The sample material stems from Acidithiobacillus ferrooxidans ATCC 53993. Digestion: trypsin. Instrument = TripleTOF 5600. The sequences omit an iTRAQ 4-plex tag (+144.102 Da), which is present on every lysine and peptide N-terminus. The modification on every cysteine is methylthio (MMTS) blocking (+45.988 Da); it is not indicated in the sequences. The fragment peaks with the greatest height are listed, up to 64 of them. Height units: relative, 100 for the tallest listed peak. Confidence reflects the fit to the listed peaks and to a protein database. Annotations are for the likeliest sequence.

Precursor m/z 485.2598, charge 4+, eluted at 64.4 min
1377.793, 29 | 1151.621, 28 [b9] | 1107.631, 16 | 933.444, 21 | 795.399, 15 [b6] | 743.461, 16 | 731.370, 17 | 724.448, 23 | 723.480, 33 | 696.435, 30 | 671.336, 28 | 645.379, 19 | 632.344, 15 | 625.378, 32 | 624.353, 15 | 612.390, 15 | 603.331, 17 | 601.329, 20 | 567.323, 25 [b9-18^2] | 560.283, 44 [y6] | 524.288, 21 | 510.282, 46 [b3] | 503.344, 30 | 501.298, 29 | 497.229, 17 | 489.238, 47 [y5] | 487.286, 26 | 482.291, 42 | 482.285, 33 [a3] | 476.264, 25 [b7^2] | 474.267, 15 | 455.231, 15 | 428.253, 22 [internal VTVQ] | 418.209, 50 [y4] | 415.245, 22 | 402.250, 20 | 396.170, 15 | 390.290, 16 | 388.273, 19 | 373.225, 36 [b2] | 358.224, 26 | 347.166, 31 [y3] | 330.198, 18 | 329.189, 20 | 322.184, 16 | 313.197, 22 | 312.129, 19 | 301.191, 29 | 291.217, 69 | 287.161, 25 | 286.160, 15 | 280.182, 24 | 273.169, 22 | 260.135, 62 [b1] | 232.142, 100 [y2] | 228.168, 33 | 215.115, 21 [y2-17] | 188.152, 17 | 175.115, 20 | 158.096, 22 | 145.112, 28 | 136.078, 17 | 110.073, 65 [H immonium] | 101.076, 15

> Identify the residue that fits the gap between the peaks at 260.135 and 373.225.
They sit 113.090 apart, and that matches leucine or isoleucine (L/I) (residue mass 113.084).

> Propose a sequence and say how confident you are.
DLHLGDRVTVQAAADGR, probability 99%

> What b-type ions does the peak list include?
b1, b2, b3, b6, b7 and b9.

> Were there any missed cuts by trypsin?
1 skipped, after R7.

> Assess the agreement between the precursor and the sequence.
The calculated m/z comes out at 485.2623, for an error of -5.1 ppm.